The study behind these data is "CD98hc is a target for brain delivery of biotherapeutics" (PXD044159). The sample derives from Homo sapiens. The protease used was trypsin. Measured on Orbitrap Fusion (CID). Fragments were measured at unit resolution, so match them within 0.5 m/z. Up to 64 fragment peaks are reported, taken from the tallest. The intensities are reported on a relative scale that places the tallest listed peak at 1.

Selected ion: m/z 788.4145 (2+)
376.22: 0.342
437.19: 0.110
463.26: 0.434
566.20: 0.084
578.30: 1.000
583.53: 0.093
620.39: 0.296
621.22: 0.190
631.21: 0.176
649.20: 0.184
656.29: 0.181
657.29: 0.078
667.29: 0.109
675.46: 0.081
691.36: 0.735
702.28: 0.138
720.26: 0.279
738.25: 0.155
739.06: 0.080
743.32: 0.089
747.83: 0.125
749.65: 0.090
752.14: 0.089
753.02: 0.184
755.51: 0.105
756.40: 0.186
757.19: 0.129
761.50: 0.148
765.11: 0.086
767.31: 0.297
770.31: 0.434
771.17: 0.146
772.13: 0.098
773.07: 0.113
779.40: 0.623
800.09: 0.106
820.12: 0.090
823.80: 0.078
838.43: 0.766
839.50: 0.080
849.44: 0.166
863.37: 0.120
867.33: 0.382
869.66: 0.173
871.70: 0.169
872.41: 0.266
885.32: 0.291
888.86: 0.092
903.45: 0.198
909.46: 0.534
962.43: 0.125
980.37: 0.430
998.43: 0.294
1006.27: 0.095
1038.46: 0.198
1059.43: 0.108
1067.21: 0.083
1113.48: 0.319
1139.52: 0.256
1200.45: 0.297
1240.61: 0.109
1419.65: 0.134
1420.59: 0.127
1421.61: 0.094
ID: TYATTEAFIDSK(+229.16)
Chance of being right: 90%
Precursor error: +7.2 ppm; Protein match: Synapsin-3 (SYN3, O14994); Position in protein: 279-290; Protein's organism: Homo sapiens; Observed mass: 1574.814 Da
Ion assignments: y1 376.22, y2 463.26, y3 578.30, y4 691.36, y5 838.43, y6 909.46, y7 1038.46, y8 1139.52, y9 1240.61, y10++ 656.29, b4 437.19, b6 667.29, b7 738.25, b8 885.32, b9 998.43, b10 1113.48, b11 1200.45, b6-H2O 649.20, b7-H2O 720.26, b8-H2O 867.33, b9-H2O 980.37, precursor-H2O++ 779.40, b7 isotope 739.06, y5 isotope 839.50